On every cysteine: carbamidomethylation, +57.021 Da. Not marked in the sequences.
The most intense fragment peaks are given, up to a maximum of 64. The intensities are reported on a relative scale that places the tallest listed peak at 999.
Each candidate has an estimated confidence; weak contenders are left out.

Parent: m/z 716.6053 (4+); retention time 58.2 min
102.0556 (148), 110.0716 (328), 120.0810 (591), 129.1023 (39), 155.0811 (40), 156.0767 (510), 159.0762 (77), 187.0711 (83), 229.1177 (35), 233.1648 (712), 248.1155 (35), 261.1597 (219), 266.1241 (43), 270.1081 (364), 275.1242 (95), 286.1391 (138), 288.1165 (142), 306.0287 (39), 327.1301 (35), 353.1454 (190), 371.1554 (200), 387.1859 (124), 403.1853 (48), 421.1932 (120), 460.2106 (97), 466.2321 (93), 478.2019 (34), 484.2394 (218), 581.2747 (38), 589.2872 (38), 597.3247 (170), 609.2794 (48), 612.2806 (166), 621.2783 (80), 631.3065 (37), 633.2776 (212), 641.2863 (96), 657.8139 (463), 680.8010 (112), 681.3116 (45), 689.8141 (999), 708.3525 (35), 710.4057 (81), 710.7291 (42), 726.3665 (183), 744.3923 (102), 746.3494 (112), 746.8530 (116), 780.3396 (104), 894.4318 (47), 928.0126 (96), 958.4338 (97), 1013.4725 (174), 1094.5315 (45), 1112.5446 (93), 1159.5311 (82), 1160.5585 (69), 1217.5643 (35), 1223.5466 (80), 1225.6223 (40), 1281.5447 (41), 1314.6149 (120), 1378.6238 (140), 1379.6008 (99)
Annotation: 102.0556 is E immonium | 110.0716 is H immonium | 120.0810 is F immonium | 155.0811 is int PG | 156.0767 is y1 | 159.0762 is int TG | 187.0711 is int GE | 229.1177 is int EV | 233.1648 is a2 | 261.1597 is b2 | 266.1241 is int QH | 270.1081 is int PGD | 275.1242 is y2-H2O | 286.1391 is int GEV | 288.1165 is int ETG | 371.1554 is int PGDT | 387.1859 is int GDTI | 403.1853 is y3-H2O | 421.1932 is y3 | 460.2106 is y11³⁺ | 478.2019 is int PDQH | 484.2394 is int PGDTI | 597.3247 is int PGDTIL | 631.3065 is b6 | 633.2776 is y5 | 641.2863 is y10²⁺ | 657.8139 is y11-CH4SO²⁺ | 680.8010 is y11-H2O²⁺ | 689.8141 is y11²⁺ | 744.3923 is b7 | 746.3494 is y12²⁺ | 746.8530 is y12²⁺ isotope | 780.3396 is y6 | 1217.5643 is y10-CH4SO | 1314.6149 is y11-CH4SO | 1378.6238 is y11
Candidate: IFPGDTILETGEVIPPM[Oxidation]KEFPDQHH
Confidence in the match: highly likely, 90%
Competing matches: n/a
Modified residues: oxidation on M17; Molecular formula: C130H195N31O40S; Monoisotopic mass: 2862.3898 Da; Mass error: +0.8 ppm; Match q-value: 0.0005; Protein's organism: Homo sapiens; Neutral mass: 2862.392 Da; Order not fixed by the main ion series: I1-F2, P3-T6, L8-V13, P16-E19, P21-D22, Q23-H24

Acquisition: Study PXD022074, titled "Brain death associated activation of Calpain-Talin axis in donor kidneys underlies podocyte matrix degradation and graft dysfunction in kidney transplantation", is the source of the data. The analysed material came from Homo sapiens. The sample: run type: fraction series; material: kidney cortex biopsy, pooled; fraction: gel slice 22. Proteolysis was carried out with trypsin. These spectra were measured on Q Exactive HF.